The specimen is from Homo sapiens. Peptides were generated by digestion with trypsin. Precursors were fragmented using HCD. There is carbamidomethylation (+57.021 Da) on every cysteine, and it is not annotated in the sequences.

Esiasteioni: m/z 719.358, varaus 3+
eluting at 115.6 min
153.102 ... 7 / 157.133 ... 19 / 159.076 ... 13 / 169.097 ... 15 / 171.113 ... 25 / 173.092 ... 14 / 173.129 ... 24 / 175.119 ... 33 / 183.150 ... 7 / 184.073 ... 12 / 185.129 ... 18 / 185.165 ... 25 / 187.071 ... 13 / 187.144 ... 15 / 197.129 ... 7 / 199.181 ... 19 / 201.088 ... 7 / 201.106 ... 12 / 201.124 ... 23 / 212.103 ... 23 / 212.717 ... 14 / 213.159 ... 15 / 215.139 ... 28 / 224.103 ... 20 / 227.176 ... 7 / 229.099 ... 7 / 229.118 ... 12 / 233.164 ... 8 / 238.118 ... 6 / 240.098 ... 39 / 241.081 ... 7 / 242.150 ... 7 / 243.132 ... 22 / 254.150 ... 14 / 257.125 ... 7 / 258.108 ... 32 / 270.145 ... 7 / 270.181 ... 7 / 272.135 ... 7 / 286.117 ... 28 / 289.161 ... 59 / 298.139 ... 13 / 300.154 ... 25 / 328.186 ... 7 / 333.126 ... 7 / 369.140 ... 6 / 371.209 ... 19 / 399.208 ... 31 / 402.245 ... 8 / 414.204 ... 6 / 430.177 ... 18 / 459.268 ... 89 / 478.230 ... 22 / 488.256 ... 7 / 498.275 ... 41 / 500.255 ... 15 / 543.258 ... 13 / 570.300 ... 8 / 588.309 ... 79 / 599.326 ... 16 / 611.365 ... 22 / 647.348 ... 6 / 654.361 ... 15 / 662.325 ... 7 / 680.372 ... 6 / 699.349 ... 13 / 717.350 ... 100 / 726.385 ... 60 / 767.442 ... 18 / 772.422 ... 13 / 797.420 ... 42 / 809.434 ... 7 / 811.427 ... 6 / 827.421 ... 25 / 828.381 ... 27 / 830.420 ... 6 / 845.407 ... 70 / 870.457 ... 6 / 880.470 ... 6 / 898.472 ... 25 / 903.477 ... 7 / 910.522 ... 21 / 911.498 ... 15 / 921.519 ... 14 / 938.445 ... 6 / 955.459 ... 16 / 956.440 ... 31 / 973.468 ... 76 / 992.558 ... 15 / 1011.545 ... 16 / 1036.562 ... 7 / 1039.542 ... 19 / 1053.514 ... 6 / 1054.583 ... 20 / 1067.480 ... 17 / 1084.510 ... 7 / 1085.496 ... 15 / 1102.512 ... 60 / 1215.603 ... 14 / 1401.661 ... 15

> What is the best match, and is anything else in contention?
[Carbamyl]-TPMGIVLDALEQQEEGINR - 99%

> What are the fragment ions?
- internal AL-CO, 157.133
- internal DA-CO, 159.076
- internal GI, 171.113
- y1, 175.119
- internal AL, 185.129
- internal IV-CO, 185.165
- internal DA, 187.071
- internal PM-CO, 201.106
- internal LD-CO, 201.124
- internal IV, 213.159
- internal LE-CO, 215.139
- b2-H2O, 224.103
- internal PM, 229.099
- internal LD, 229.118
- internal EQ-H2O, 240.098
- internal LE, 243.132
- internal QQ, 257.125
- internal EQ, 258.108
- internal GIV, 270.181
- y2-NH3, 272.135
- y2, 289.161
- internal LDA, 300.154
- internal VLD, 328.186
- internal PMGI, 399.208
- y3, 402.245
- y7-H2O++, 414.204
- b4, 430.177
- y4, 459.268
- y8-H2O++, 478.230
- internal PMGIV, 498.275
- b5, 543.258
- y5-H2O, 570.300
- y5, 588.309
- y6-H2O, 699.349
- y6, 717.350
- y7-NH3, 828.381
- y7, 845.407
- y8-H2O, 955.459
- y8-NH3, 956.440
- y8, 973.468
- y9-H2O, 1084.510
- y9-NH3, 1085.496
- y9, 1102.512
- y10, 1215.603
- y12, 1401.661